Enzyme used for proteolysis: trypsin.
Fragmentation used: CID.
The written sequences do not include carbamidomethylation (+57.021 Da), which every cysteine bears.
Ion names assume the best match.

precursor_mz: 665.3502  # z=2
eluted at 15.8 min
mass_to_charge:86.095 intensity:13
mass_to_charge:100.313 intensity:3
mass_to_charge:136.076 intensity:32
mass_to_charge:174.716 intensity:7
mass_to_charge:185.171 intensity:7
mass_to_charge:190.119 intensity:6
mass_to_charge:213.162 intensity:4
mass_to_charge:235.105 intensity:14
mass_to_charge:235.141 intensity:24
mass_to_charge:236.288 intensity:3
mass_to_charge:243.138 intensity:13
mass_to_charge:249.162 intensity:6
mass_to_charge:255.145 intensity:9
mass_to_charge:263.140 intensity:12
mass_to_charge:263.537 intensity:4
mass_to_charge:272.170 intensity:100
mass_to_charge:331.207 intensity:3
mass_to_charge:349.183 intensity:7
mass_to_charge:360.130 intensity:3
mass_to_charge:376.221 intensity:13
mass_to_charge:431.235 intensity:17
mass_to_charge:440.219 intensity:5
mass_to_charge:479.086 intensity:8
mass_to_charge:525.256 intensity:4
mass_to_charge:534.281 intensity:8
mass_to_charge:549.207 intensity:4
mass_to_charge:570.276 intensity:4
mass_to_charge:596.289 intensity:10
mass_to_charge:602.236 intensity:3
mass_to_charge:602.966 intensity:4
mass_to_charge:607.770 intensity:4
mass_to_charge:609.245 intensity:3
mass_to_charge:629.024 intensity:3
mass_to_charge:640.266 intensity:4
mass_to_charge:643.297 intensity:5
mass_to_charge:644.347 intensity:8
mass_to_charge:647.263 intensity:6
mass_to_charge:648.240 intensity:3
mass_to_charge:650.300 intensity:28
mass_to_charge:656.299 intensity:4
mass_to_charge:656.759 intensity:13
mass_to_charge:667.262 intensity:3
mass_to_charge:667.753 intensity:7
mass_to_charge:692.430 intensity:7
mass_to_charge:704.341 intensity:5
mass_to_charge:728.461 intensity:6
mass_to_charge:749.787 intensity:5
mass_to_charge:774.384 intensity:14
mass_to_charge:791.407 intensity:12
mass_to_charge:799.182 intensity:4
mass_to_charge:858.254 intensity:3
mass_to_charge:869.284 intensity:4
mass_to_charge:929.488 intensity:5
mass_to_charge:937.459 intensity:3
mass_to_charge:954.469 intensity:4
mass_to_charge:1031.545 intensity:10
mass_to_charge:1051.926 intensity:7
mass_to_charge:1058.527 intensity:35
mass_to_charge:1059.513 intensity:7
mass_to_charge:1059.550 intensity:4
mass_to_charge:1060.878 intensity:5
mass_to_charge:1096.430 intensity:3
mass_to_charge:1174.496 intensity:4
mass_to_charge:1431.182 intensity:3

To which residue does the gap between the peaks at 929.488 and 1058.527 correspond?
For a gap of 129.039, the match is glutamate (E), with residue mass 129.043.

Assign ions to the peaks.
86.095 → Imm-L/I
136.076 → Imm-Y
235.105 → internal-YA
235.141 → a2
255.145 → y2-NH3
263.140 → b2
272.170 → y2
376.221 → b3
534.281 → y8^2
774.384 → y6-NH3
791.407 → y6
929.488 → b7
937.459 → y7-NH3
954.469 → y7
1058.527 → b8

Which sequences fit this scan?
YVIYAYREPR [confident, 99%]

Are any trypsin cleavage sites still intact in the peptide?
Cleavage was missed after R7, for a total of 1.

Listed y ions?
y2, y6, y7 and y8.